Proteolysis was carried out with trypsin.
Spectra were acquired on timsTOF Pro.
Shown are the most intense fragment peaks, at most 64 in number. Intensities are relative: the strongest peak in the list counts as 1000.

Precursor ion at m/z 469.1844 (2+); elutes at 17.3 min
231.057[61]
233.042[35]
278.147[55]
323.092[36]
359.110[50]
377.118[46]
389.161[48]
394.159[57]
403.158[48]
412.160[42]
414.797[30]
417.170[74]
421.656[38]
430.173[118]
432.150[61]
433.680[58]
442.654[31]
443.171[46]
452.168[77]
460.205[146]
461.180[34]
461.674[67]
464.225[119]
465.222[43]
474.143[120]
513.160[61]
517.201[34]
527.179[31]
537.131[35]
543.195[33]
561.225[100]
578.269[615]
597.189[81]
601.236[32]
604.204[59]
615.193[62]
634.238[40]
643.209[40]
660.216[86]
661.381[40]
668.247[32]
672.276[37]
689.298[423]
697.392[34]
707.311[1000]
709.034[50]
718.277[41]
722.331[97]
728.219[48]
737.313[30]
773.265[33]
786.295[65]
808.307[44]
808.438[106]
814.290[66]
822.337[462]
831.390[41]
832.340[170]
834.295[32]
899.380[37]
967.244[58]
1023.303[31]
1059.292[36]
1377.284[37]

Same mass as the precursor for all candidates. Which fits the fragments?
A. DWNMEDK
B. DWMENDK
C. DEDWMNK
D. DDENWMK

D

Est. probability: 99%
Peak labels: y2 (278.15); y3 (464.23); y4 (578.27); y5 (707.31); y6 (822.34); b2 (231.06); b4 (474.14); b5 (660.22); y5-H2O (689.30); y6-NH3 2+ (403.16); b6-H2O (773.27)